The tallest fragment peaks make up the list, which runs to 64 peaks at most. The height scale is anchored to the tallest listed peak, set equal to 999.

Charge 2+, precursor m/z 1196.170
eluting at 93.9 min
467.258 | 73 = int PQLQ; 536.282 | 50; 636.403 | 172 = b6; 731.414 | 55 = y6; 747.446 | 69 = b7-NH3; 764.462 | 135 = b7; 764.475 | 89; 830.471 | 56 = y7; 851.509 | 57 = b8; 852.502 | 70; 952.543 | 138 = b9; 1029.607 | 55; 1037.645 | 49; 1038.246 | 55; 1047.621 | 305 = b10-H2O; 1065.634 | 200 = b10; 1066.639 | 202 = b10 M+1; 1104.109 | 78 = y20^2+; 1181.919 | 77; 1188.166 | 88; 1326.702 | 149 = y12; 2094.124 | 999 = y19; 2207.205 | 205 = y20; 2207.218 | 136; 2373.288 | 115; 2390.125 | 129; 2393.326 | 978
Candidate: ALLPQLQSTLPGNLDVQVLTDR
Chance of being right: 0.90
Modifications: none
Elemental formula: C105H179N29O34
Calculated monoisotopic mass: 2390.3169 Da
Share of listed intensity explained: 60%
Bonds covered: 9 of 21
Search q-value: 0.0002
Observed mass: 2390.325 Da
Order not fixed by the main ion series: A1-L2, P4-L6, P11-D15, Q17-R22

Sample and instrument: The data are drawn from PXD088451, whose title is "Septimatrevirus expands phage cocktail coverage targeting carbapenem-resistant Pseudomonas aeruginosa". The protein sample was treated with trypsin for digestion. MS used: timsTOF HT.